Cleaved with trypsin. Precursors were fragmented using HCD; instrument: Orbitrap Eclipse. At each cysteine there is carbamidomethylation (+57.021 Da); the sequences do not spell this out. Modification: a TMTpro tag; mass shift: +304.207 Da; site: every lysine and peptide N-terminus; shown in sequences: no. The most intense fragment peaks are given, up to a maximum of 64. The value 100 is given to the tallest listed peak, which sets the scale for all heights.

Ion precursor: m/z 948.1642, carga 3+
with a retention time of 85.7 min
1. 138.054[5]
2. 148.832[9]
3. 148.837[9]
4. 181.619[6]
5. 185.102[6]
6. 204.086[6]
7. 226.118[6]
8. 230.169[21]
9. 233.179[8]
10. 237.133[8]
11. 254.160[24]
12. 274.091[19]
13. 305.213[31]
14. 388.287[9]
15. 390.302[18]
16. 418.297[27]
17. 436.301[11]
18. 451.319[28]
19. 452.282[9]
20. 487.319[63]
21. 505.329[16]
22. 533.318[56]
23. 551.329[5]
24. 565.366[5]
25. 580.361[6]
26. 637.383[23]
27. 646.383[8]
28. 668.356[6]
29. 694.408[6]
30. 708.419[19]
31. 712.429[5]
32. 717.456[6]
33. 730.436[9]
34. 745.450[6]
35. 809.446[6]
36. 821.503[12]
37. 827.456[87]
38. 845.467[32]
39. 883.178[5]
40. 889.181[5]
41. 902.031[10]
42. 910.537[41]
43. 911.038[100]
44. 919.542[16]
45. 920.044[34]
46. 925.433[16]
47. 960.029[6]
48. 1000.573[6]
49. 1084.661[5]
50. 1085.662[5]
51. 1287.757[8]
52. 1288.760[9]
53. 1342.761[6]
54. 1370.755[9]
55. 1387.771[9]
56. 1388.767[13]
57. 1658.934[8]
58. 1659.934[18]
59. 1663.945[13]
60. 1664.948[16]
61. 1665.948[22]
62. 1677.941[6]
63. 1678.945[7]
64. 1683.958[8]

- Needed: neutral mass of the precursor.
  2841.471 Da, found by subtracting 1.00728 from the m/z and multiplying the difference by 3.

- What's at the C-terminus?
  Lysine, written K.

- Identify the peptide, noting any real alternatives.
  LS[Phospho]PQDPRPLS[Phospho]PGALQLAGEK
Match probability: 0.99

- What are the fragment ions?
  226.118 [int(PGA)], 305.213 [intact tag], 390.302 [a1], 418.297 [b1], 451.319 [y1], 487.319 [b2-H3PO4], 580.361 [y2], 637.383 [y3], 708.419 [y4], 712.429 [b4-H3PO4], 821.503 [y5], 827.456 [b5-H3PO4], 910.537 [y15-H3PO4^2], 925.433 [b5], 1287.757 [y10], 1288.760 [y10 iso1]

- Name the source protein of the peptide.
  Histone-lysine N-methyltransferase, H3 lysine-79 specific (DOT1L, Q8TEK3), residues 825 to 844.

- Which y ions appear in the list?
  y1, y2, y3, y4, y5 and y10.